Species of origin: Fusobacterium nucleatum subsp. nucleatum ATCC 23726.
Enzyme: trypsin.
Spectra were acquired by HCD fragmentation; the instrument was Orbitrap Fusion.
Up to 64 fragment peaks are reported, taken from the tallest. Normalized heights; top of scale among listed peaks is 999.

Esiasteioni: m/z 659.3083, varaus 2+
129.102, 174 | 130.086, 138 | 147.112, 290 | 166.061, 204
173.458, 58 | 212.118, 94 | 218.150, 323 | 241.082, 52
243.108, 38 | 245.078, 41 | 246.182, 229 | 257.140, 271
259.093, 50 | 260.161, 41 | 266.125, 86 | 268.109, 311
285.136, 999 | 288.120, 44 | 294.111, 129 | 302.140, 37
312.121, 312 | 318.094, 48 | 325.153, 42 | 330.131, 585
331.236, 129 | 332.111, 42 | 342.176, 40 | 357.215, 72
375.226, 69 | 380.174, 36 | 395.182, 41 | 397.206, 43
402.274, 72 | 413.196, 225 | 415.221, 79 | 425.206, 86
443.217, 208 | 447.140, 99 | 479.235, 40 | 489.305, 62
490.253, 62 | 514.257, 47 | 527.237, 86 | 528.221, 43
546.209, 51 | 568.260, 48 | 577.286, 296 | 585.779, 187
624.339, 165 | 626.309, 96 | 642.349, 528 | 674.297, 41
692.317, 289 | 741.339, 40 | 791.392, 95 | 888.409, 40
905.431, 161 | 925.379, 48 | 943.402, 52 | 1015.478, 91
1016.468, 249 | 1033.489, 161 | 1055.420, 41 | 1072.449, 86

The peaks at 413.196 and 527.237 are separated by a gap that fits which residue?
They sit 114.041 apart, and that matches asparagine (N) (residue mass 114.043).

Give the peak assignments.
147.112,y1 +K
246.182,y2 +V
375.226,y3 +E
490.253,y4 +D
577.286,y5 +S
692.317,y6 +N(deam)
791.392,y7 +V
905.431,y8 +N
1033.489,y9 +Q
585.779,y10 2+ +H
285.136,b2 +FH
413.196,b3 +Q
527.237,b4 +N
626.309,b5 +V
741.339,b6 +N(deam)
943.402,b8 +SD
1072.449,b9 +E
129.102,y1-H2O
130.086,y1-NH3
357.215,y3-H2O
674.297,y6-H2O
888.409,y8-NH3
1015.478,y9-H2O
1016.468,y9-NH3
395.182,b3-H2O
925.379,b8-H2O
1055.420,b9-NH3
528.221,b9-NH3 2+
257.140,a2
245.078,internal-DE
266.125,internal-HQ
318.094,internal-N(deam)SD
332.111,internal-SDE
447.140,internal-N(deam)SDE

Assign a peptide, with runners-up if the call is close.
FHQNVN(deam)SDEVK
Conf.: 99%
Alternative assignments: none in contention

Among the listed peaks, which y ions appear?
y1, y2, y3, y4, y5, y6, y7, y8, y9 and y10.

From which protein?
Glutamate dehydrogenase (gluD, D5RE87), residues 76 to 86.

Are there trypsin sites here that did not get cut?
Count: 0.

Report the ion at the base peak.
The m/z 285.136 peak is b2, meaning the first 2 residues (FH), charge 1+.